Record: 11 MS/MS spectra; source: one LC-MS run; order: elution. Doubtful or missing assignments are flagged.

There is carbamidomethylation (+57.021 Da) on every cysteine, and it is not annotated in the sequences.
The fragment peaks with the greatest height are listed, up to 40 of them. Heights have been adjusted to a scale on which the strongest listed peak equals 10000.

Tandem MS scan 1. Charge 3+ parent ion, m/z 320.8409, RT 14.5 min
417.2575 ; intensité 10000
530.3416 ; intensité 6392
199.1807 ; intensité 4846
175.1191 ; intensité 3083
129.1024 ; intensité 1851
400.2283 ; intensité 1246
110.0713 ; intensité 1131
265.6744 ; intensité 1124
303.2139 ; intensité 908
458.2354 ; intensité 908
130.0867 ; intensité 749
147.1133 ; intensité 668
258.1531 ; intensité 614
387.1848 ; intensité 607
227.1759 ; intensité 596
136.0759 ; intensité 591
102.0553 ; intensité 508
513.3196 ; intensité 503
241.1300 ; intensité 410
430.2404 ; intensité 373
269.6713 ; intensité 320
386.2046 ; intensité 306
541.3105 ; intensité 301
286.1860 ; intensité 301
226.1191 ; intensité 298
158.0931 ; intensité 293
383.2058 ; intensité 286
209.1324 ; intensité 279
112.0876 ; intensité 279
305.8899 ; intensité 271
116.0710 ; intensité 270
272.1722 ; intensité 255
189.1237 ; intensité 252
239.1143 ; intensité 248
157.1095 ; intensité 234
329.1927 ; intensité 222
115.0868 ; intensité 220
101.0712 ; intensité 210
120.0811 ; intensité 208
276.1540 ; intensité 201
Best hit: TRAEVQEK 90%
Interpreted peaks: {"101.07": "imm Q", "102.06": "imm E", "112.09": "imm R-NH3", "129.10": "y1-H2O", "130.09": "y1-NH3", "147.11": "y1", "241.13": "b2-NH3", "258.15": "b2", "276.15": "y2", "329.19": "b3", "386.20": "y3-H2O", "387.18": "y3-NH3", "430.24": "y7^2", "458.24": "b4"}

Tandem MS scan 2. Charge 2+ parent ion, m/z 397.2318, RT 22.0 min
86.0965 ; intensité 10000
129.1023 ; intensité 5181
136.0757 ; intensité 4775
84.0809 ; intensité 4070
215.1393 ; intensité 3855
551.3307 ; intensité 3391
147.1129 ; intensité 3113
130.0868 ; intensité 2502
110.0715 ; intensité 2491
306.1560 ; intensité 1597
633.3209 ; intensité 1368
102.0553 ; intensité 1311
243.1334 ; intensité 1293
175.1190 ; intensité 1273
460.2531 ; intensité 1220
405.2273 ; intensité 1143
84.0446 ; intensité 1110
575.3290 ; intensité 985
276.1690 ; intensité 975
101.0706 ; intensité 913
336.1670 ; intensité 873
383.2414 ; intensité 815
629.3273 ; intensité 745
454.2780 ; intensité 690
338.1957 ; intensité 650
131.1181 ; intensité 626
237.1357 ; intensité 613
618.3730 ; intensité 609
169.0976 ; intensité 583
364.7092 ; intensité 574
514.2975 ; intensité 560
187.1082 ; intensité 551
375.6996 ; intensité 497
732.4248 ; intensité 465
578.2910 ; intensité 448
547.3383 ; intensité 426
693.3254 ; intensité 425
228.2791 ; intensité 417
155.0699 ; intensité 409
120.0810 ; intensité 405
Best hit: LEPAHVK 65%
Interpreted peaks: {"84.04": "imm E-H2O", "84.08": "imm K-NH3", "86.10": "imm L/I", "102.06": "imm E", "110.07": "imm H", "129.10": "y1-H2O", "130.09": "y1-NH3", "147.11": "y1", "169.10": "int. PA", "215.14": "a2", "237.14": "int. HV", "243.13": "b2", "276.17": "y5^2", "306.16": "int. PAH", "383.24": "y3", "405.23": "int. PAHV", "454.28": "y4", "551.33": "y5"}

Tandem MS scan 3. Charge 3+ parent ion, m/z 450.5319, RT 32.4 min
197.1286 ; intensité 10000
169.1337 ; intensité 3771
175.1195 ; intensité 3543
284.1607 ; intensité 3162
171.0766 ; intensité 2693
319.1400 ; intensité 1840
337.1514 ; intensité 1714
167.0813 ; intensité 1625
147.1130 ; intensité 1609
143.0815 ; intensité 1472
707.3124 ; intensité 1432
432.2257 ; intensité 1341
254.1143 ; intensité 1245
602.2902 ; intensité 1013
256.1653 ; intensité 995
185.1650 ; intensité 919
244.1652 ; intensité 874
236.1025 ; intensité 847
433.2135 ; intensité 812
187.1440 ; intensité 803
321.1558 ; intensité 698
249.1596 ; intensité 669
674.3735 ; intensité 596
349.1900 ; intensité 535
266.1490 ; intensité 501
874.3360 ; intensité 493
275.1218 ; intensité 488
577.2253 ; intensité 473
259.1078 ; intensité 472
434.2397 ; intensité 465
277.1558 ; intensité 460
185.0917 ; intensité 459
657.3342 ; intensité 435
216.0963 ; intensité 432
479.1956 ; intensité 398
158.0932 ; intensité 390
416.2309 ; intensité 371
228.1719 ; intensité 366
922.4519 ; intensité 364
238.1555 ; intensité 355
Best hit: FNTIEEHGCDK 45%
Interpreted peaks: {"147.11": "y1", "479.20": "y4", "874.34": "y7"}

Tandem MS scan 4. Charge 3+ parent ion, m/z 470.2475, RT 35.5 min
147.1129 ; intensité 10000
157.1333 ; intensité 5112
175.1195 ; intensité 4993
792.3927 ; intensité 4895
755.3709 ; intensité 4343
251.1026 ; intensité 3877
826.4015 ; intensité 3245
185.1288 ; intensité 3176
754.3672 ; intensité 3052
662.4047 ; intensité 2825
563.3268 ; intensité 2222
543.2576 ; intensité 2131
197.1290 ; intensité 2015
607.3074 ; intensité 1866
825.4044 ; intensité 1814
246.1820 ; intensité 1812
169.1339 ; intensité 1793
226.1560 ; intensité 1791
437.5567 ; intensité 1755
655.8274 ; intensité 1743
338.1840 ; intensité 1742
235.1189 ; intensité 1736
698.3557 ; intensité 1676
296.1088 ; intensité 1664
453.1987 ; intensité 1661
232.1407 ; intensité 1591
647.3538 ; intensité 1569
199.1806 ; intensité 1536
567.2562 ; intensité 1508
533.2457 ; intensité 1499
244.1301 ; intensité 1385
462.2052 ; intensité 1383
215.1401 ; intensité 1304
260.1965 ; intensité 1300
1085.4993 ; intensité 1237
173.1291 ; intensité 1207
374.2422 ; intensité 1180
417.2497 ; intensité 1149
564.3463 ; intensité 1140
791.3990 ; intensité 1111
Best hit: VPKNDHACLGAVK 50%
Interpreted peaks: {"147.11": "y1", "169.13": "a2", "197.13": "b2", "246.18": "y2", "374.24": "y4", "453.20": "b8-NH3^2", "647.35": "y6"}

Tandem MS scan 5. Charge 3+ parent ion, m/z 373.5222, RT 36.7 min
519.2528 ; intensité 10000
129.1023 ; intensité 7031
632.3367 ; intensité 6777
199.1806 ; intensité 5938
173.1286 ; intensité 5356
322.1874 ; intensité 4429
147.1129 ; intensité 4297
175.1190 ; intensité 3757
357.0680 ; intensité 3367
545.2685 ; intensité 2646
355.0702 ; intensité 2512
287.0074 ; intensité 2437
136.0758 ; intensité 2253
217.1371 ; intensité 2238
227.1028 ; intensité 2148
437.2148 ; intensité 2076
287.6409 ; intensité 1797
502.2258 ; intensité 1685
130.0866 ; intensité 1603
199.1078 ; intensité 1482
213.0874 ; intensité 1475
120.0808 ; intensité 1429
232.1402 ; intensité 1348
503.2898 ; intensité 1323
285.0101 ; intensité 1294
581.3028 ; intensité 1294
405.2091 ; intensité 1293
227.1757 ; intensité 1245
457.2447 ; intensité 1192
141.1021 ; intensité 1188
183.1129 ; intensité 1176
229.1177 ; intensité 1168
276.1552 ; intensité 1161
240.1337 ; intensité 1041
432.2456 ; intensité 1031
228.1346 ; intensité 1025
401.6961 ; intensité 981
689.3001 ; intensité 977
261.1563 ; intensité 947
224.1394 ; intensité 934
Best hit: no reliable match

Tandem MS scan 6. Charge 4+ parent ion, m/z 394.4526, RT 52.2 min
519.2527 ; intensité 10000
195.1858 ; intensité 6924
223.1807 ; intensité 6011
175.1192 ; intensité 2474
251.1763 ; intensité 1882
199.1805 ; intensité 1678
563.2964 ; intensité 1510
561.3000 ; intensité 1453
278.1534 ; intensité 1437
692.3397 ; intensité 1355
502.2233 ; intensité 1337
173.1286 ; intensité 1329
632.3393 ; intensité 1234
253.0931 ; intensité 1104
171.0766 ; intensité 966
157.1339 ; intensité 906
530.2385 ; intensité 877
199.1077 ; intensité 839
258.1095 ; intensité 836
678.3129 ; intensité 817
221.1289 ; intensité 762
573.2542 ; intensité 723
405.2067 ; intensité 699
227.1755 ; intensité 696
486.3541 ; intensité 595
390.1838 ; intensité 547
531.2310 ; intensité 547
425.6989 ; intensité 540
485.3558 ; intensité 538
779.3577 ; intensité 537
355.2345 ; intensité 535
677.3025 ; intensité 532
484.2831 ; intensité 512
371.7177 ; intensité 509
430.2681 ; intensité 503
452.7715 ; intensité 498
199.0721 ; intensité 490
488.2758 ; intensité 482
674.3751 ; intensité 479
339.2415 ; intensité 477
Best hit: unassigned

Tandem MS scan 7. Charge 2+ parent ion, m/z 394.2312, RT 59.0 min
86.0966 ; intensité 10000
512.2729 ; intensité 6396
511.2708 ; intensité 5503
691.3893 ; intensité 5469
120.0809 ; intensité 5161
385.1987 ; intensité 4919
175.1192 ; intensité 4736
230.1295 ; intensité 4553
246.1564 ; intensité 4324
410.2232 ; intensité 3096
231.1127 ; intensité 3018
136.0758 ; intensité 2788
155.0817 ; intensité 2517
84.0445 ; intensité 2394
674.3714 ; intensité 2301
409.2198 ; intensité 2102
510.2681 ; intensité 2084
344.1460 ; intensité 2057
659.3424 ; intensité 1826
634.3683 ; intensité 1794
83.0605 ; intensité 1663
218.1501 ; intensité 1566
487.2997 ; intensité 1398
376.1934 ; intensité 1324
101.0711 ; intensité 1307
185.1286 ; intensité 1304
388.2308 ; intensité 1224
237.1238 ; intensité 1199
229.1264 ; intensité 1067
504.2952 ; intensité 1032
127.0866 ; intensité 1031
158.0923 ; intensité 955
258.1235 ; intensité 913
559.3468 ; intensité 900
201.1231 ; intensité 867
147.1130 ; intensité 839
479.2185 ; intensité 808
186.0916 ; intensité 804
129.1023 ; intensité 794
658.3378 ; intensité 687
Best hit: LDDLLAK 85%
Interpreted peaks: {"86.10": "imm L/I", "129.10": "y1-H2O", "147.11": "y1", "201.12": "a2", "218.15": "y2", "344.15": "b3", "559.35": "y5", "674.37": "y6"}

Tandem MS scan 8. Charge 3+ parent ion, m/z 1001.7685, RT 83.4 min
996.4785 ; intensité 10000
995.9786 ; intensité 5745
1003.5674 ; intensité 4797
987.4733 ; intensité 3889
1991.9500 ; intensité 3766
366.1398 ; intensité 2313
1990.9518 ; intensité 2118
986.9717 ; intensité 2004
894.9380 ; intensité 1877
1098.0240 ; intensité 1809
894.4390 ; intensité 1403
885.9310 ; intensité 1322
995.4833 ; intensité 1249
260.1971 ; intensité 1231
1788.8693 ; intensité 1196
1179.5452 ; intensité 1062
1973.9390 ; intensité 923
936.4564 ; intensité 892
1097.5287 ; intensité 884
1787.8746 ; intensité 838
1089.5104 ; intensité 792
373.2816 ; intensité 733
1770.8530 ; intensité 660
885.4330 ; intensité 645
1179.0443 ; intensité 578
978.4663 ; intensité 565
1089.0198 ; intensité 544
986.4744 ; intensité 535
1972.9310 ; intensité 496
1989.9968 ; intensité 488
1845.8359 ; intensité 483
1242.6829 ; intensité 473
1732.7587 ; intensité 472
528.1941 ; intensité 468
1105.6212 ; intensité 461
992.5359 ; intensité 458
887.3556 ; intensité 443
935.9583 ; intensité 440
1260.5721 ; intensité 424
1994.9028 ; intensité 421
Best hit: none found

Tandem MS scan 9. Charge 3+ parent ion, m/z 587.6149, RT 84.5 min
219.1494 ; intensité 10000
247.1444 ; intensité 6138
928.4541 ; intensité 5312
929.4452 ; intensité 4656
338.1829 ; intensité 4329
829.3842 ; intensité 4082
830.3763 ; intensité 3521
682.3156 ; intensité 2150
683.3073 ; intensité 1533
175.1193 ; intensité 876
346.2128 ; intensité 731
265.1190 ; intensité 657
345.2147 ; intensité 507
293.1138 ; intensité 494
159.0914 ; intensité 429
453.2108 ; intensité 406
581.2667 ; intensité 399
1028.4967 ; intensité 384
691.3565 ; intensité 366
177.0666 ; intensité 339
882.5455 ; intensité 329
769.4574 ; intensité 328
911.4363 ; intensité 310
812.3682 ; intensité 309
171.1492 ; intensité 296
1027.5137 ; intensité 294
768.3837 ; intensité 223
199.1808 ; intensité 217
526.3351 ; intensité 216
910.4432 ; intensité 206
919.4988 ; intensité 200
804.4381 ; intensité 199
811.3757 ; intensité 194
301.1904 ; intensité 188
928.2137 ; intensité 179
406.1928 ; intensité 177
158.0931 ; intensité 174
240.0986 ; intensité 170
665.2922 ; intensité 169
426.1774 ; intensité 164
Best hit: unassigned
Several fragments fit a peptide of similar m/z: FVVFTQDYR, charge 2, m/z 587.80; its peaks: y1 175.12, b2 247.14, y2 338.18, b3 346.21, y3 453.21, y4 581.27, y5 682.32, y6 829.38, y7 928.45, y8 1027.51

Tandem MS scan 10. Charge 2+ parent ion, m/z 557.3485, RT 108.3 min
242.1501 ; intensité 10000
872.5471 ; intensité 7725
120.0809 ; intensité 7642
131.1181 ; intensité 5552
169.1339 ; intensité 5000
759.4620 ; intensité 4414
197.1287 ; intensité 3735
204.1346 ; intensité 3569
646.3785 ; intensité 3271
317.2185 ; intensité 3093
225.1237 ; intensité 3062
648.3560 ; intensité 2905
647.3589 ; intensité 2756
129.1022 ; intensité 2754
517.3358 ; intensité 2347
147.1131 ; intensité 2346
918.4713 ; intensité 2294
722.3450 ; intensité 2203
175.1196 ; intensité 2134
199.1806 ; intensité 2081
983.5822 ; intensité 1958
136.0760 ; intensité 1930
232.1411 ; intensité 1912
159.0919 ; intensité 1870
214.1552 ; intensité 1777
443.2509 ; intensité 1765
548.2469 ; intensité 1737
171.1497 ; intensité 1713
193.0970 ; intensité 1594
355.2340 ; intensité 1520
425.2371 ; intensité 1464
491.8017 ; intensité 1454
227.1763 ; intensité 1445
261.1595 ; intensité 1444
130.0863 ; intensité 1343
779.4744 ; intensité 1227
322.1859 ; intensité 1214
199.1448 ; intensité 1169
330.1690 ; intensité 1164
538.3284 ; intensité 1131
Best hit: IQLLESLLGK 99%
Interpreted peaks: {"129.10": "y1-H2O", "130.09": "y1-NH3", "147.11": "y1", "199.18": "int. LL-CO", "204.13": "y2", "214.16": "a2", "225.12": "b2-NH3", "227.18": "int. LL", "242.15": "b2", "317.22": "y3", "330.17": "int. LES", "355.23": "b3", "443.25": "int. LLES", "491.80": "y9-H2O^2", "517.34": "y5", "646.38": "y6", "759.46": "y7", "779.47": "b7-H2O", "872.55": "y8", "983.58": "y9-NH3"}

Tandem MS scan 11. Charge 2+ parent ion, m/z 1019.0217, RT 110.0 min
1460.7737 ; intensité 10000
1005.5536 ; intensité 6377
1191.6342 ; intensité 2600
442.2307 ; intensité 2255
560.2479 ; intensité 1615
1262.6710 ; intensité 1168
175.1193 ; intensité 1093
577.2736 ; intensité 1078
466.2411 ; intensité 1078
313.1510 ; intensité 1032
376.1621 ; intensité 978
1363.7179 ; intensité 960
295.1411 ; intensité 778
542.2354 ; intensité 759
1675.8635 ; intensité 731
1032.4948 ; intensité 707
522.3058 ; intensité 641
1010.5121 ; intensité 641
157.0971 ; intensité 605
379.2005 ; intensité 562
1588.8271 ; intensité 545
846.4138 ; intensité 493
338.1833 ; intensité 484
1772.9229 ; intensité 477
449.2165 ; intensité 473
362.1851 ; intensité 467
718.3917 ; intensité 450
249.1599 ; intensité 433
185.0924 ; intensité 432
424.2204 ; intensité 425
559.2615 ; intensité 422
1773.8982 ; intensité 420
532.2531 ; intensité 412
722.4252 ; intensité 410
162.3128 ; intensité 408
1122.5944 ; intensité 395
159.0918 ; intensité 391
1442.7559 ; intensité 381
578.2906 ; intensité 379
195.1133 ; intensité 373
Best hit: not identified

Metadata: Taxonomy: Bombyx mori. Experimental condition: material: whole animal; time: egg, freshly laid (white); stage: egg. Enzyme: trypsin. These are HCD spectra acquired on Orbitrap Exploris 480.